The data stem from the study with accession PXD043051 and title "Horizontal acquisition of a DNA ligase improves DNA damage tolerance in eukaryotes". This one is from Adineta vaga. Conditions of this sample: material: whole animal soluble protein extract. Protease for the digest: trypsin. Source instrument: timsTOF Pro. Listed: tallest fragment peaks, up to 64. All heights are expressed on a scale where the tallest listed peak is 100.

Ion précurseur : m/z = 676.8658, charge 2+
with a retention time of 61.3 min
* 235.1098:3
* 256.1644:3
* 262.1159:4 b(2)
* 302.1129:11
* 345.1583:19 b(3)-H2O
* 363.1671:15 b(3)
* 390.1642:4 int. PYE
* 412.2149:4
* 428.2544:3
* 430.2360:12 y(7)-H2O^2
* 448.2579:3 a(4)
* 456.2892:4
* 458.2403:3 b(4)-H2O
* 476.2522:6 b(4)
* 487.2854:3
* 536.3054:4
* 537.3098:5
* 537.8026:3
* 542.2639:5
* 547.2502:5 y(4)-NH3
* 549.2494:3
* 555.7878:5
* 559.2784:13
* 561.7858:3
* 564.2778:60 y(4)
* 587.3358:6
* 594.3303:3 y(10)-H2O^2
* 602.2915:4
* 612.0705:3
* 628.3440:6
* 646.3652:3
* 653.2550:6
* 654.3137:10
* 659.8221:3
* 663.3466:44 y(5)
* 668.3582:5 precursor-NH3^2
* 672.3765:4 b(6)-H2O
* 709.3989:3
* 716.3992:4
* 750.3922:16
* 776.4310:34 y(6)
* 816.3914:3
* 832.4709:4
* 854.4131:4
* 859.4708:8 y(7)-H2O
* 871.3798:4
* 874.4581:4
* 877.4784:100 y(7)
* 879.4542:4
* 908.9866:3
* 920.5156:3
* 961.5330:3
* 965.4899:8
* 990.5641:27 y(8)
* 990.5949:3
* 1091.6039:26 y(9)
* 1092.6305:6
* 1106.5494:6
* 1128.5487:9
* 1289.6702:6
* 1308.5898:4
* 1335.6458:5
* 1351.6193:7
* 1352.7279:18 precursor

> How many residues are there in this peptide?
11 residues in total.

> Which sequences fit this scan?
FNTITIVPYER, probability 99%

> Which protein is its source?
Uncharacterized protein (JYZ213_LOCUS28514, A0A819M9X6, Adineta steineri), residues 577 to 587 (other genes whose proteins hold it: 3).